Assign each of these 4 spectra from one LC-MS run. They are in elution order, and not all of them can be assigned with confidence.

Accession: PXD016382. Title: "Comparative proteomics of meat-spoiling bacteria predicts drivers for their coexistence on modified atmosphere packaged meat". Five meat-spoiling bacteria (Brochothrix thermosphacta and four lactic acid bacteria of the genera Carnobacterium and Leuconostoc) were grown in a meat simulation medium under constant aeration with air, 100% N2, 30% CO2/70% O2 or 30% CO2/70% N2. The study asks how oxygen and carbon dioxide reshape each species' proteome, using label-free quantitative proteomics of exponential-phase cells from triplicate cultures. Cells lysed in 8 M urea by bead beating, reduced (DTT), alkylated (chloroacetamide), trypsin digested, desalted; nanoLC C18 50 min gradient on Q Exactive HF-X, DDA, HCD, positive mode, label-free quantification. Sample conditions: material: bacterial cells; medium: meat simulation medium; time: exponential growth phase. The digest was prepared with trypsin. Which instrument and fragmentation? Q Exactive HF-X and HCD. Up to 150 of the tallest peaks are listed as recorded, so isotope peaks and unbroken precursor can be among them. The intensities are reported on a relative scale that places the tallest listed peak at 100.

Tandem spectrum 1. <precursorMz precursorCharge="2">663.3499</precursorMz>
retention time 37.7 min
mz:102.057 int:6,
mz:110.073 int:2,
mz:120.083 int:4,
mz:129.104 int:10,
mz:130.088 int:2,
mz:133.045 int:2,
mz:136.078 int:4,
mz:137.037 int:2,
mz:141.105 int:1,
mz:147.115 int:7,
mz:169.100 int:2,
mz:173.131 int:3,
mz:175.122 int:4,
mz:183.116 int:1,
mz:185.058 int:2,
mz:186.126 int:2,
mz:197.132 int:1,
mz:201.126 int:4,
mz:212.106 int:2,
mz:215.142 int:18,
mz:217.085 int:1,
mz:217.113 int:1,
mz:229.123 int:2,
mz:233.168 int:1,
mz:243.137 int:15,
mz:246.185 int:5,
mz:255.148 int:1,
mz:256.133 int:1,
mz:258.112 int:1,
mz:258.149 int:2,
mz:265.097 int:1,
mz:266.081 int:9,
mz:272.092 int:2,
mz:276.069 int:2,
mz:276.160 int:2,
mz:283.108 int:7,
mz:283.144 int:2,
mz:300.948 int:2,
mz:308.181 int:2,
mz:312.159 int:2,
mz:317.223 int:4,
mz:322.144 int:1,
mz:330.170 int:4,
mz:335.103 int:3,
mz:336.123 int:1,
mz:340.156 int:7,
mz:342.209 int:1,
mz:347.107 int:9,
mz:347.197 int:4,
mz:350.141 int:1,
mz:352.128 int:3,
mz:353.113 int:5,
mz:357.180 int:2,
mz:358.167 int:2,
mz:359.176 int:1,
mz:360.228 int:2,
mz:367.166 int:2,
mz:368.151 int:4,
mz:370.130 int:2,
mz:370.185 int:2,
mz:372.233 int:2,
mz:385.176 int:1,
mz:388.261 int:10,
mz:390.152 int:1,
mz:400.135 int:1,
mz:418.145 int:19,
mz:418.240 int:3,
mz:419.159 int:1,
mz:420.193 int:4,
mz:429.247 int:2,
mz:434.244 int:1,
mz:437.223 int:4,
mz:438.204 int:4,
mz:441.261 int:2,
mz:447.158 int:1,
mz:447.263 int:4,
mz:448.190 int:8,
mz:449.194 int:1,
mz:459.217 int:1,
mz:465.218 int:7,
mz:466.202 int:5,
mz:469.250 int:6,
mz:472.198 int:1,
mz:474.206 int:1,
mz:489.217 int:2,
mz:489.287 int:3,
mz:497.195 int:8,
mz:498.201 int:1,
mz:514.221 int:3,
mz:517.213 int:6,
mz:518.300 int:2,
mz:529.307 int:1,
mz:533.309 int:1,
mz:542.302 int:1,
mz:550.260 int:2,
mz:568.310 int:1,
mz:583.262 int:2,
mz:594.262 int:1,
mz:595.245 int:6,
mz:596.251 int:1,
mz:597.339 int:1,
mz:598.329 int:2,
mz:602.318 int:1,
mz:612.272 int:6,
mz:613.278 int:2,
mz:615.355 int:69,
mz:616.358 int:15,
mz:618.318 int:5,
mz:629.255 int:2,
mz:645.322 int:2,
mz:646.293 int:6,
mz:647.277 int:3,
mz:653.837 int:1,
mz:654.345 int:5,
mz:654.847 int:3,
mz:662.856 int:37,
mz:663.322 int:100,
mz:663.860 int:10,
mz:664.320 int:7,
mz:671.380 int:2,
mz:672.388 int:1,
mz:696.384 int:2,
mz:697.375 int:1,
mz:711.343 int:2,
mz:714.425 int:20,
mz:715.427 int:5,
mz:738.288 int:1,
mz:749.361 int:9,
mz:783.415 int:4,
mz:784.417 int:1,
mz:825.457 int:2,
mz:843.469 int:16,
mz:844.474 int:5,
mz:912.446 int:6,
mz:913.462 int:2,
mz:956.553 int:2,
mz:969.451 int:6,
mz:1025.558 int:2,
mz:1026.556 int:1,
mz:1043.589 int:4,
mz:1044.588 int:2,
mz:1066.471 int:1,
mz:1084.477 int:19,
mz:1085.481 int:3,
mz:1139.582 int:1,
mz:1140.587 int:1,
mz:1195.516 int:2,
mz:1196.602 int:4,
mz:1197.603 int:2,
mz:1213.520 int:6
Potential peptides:
* H[Oxidation]ESLEVPASNVK: 70%
Neutral mass: 1324.685 Da
Annotation: Imm-E (102.057); Imm-H (110.073); y1-H2O (129.104); y1-NH3 (130.088); y1 (147.115); y2 (246.185); PAS internal (256.133); b2-H2O (265.097); b2 (283.108); y6++ (308.181); ESL-H2O internal (312.159); ESL internal (330.170); LEV internal (342.209); b3-H2O (352.128); y3 (360.228); y4 (447.263); ESLE internal (459.217); b4-H2O (465.218); PASNV internal (469.250); y5 (518.300); b5-H2O (594.262); y6-H2O (597.339); y6-NH3 (598.329); b5 (612.272); b5 isotope (613.278); y6 (615.355); y6 isotope (616.358); p-H2O++ (654.345); p-H2O++ isotope (654.847); b6 (711.343); y7 (714.425); y7 isotope (715.427); y8-H2O (825.457); y8 (843.469); y8 isotope (844.474); y9 (956.553); y10 (1043.589); y10 isotope (1044.588)

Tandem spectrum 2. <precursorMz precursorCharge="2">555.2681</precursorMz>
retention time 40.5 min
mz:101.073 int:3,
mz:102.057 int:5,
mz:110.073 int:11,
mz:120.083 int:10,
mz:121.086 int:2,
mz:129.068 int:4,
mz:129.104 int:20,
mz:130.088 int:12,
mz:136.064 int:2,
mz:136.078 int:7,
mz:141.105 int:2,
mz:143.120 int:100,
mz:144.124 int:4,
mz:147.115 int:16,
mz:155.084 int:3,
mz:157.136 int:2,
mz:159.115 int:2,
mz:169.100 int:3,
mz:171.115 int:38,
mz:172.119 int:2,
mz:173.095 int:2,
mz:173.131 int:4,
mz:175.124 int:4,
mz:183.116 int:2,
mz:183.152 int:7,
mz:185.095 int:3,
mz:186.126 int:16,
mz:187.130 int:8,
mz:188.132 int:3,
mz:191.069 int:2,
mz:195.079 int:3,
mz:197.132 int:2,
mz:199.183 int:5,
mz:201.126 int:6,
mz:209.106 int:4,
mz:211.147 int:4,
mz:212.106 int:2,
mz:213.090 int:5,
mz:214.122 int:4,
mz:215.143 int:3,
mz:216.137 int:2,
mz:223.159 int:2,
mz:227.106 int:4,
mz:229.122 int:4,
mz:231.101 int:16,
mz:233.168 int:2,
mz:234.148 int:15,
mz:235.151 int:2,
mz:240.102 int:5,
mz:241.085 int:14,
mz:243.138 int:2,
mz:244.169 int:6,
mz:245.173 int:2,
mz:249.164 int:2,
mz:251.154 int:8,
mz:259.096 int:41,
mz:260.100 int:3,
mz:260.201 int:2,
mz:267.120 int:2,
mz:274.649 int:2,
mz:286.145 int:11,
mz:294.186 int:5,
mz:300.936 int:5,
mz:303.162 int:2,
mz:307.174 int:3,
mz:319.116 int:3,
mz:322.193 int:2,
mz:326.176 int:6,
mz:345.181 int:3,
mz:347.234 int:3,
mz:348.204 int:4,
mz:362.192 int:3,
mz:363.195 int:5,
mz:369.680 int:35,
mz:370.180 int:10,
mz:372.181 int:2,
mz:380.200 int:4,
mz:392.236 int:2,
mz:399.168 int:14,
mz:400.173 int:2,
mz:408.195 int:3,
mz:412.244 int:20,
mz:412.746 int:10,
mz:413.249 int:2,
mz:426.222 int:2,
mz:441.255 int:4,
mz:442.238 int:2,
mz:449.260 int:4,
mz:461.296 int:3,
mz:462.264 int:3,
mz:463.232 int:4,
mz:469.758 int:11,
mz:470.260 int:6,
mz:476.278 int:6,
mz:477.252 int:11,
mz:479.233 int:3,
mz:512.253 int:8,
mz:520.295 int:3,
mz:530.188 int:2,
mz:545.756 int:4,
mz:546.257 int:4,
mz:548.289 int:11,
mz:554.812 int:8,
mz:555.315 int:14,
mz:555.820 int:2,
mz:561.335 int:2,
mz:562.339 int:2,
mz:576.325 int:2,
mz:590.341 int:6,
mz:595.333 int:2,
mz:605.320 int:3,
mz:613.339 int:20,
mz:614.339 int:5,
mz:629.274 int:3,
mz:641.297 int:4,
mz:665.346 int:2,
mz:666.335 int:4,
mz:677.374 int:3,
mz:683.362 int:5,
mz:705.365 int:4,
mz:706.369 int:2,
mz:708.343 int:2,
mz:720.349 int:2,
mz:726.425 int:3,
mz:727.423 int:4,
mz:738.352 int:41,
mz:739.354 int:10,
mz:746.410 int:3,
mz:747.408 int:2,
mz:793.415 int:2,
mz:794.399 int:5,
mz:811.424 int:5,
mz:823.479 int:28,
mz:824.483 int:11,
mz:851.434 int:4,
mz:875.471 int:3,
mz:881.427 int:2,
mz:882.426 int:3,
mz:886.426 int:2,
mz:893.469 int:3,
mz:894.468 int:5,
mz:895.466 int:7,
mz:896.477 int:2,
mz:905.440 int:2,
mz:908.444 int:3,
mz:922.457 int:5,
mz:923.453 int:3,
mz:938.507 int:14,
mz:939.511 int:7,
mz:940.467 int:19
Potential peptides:
* EEIPEIHAGD: 99%
Chemical formula: C47H72N12O19
Bonds covered: 6 of 9
Protein match: Elongation factor G (fusA, A0A1D2JVD7)
Position in protein: 362-371
Neutral mass: 1108.522 Da
Annotation: a1 (102.057); Imm-H (110.073); y2 (191.069); a2 (231.101); b2-H2O (241.085); b2 (259.096); b2 isotope (260.100); IHA internal (322.193); y7++ (369.680); y7++ isotope (370.180); b3 (372.181); EIH internal (380.200); y4 (399.168); y4 isotope (400.173); y8++ (426.222); PEIH internal (477.252); y5 (512.253); PEIHA internal (548.289); y6 (641.297); y7 (738.352); y7 isotope (739.354); y8 (851.434)

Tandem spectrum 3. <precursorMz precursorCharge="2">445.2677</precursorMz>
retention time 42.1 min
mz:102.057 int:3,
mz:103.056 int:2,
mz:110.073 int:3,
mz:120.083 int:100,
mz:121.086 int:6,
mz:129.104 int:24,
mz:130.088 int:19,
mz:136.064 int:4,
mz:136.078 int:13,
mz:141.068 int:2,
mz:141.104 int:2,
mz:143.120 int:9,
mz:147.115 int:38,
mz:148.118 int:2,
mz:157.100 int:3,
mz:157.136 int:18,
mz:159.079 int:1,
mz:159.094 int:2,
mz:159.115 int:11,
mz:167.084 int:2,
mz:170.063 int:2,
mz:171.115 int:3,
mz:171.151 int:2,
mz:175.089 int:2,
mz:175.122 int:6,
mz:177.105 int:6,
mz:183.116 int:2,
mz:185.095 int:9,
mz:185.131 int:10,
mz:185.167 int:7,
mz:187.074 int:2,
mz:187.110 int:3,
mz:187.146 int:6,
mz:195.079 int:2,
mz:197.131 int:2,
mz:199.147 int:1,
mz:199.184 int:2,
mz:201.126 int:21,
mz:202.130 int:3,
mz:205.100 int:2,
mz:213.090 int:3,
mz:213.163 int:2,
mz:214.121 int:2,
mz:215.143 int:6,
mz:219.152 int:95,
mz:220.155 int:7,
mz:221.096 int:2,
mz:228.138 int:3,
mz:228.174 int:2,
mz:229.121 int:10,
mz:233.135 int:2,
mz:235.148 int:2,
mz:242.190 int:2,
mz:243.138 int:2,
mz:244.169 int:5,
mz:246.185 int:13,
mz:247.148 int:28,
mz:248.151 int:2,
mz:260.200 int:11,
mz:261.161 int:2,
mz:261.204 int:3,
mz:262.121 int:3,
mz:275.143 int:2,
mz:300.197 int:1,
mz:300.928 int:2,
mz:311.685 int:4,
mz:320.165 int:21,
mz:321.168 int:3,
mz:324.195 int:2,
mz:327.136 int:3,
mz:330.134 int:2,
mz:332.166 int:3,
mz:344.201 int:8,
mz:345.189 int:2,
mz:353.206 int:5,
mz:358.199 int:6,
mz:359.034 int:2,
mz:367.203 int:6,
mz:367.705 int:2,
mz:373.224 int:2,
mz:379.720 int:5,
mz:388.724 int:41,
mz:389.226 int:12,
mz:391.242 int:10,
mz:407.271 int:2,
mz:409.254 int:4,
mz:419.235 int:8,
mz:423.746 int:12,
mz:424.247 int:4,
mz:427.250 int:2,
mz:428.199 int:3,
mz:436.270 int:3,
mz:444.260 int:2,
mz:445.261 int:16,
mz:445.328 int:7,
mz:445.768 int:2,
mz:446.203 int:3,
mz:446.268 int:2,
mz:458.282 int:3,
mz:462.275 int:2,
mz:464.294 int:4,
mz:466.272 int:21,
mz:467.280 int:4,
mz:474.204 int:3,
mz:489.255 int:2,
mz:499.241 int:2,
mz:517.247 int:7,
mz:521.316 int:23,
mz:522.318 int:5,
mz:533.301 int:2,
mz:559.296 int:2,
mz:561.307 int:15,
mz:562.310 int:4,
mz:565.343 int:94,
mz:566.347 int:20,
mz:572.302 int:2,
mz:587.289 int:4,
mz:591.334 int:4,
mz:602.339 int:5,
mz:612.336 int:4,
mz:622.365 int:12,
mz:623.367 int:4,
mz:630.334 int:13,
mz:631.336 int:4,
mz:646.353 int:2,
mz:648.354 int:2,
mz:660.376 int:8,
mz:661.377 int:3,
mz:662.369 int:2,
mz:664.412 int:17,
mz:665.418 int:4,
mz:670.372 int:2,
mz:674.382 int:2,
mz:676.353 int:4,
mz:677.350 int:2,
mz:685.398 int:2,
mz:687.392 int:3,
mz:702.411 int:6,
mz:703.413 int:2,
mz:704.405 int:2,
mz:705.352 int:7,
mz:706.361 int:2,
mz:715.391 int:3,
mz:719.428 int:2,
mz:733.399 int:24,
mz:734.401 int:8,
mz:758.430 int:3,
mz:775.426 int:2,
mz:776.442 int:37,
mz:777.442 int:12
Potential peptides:
* LAT[Dehydrated]TGGFLK: 90%
Chemical formula: C42H68N10O11
Bonds covered: 8 of 8
Protein match: Signal transduction receptor, cyclic di-AMP binding (darA, A0A1D2KF89)
Position in protein: 30-38
Neutral mass: 888.521 Da
Annotation: Imm-F (120.083); Imm-F isotope (121.086); y1-H2O (129.104); y1-NH3 (130.088); y1 (147.115); y1 isotope (148.118); a2 (157.136); b2 (185.131); y2-H2O (242.190); y2 (260.200); y5++ (261.161); y2 isotope (261.204); GGF internal (262.121); y6++ (311.685); y7-H2O++ (344.201); y7++ (353.206); y8-H2O++ (379.720); y8++ (388.724); y8++ isotope (389.226); y3 (407.271); y4 (464.294); y5 (521.316); y5 isotope (522.318); a7 (602.339); y6 (622.365); y6 isotope (623.367); b7 (630.334); b7 isotope (631.336); y7-H2O (687.392); y8-H2O (758.430); y8 (776.442); y8 isotope (777.442)

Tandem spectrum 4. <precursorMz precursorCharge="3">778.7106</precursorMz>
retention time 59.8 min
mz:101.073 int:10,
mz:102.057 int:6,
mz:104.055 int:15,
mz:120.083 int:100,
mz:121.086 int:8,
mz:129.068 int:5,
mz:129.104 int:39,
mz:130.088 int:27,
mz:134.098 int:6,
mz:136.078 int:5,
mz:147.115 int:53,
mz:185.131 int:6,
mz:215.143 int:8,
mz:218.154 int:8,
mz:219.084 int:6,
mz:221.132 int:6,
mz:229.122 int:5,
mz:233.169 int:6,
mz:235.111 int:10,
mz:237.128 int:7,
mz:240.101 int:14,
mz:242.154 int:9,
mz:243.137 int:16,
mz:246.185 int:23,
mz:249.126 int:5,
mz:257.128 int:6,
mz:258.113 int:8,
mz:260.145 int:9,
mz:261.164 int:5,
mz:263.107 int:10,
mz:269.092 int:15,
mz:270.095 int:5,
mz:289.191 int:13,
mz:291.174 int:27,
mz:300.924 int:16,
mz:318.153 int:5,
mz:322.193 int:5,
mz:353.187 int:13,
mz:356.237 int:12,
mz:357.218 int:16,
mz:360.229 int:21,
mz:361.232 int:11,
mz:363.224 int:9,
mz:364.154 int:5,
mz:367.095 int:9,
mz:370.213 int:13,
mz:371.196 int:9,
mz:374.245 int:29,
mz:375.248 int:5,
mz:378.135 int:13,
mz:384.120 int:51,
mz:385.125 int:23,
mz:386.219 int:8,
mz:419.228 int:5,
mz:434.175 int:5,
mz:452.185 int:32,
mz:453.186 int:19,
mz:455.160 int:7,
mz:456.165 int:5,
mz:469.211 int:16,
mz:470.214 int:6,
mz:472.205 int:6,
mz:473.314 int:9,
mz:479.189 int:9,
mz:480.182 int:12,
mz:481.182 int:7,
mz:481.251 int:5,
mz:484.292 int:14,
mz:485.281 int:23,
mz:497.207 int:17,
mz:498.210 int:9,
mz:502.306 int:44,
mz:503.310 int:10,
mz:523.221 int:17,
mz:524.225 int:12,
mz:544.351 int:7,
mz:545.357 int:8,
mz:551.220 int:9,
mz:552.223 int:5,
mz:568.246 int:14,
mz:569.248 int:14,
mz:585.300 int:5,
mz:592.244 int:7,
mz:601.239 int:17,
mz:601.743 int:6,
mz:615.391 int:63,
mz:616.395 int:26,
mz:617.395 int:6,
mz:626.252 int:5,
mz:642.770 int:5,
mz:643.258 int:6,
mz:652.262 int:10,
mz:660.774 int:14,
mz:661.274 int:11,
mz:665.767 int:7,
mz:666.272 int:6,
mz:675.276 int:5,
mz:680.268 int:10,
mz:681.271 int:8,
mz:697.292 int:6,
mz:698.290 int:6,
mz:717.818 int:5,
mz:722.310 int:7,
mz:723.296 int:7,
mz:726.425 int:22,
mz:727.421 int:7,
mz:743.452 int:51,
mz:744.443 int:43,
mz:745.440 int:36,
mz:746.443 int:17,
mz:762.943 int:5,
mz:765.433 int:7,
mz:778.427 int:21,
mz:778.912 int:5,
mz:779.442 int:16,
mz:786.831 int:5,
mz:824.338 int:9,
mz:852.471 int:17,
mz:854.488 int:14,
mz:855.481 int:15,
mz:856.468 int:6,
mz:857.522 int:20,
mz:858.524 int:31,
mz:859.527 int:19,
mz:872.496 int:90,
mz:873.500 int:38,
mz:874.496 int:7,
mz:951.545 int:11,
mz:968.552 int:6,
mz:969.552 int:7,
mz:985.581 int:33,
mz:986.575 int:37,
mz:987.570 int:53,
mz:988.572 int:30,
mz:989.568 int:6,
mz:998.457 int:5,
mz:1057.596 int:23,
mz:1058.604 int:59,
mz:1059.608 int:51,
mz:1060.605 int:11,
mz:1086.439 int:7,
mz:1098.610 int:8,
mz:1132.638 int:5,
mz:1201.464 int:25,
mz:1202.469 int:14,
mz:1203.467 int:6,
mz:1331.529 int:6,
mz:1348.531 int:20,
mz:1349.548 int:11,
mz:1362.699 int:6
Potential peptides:
* MKDNSM[Oxidation]TFDDFLEQLQQVK isolated at M+1: 50%
* M[Oxidation]KDNSMTFDDFLEQLQQVK isolated at M+1: 45%
Protein match: Signal recognition particle protein (ffh, A0A1D2K7G6)
Position in protein: 324-342
Neutral mass: 2333.110 Da (M+1 peak)
Annotation, taking the likeliest candidate: Imm-Q (101.073); Imm-E (102.057); Imm-M (104.055); Imm-F (120.083); Imm-F isotope (121.086); y1-H2O (129.104); y1-NH3 (130.088); y1 (147.115); LE-CO internal (215.143); TF-CO internal (221.132); FL-CO internal (233.169); FD-CO internal (235.111); EQ-H2O internal (240.101); QL internal (242.154); LE internal (243.137); y2 (246.185); TF internal (249.126); QQ internal (257.128); EQ internal (258.113); b2 (260.145); FL internal (261.164); FD internal (263.107); LEQ-H2O internal (353.187); y3-H2O (356.237); y3-NH3 (357.218); TFD internal (364.154); QLQ internal (370.213); LEQ internal (371.196); y3 (374.245); y3 isotope (375.248); FDD internal (378.135); y8-H2O++ (484.292); y4-NH3 (485.281); y4 (502.306); y4 isotope (503.310); b10++ (601.239); b10++ isotope (601.743); y5 (615.391); y5 isotope (616.395); y5 2nd isotope (617.395); b11-H2O++ (665.767); b11-H2O++ isotope (666.272); b12-H2O++ (722.310); b6 (723.296); y6-NH3 (726.425); y6 (743.452); b13-H2O++ (786.831); b7 (824.338); y7-H2O (854.488); y7 (872.496); y7 isotope (873.500); y7 2nd isotope (874.496); y8-NH3 (968.552); y8-NH3 isotope (969.552); y8 (985.581); b9 (1086.439); b10 (1201.464); b10 isotope (1202.469); b10 2nd isotope (1203.467); b11 (1348.531); y11 (1362.699)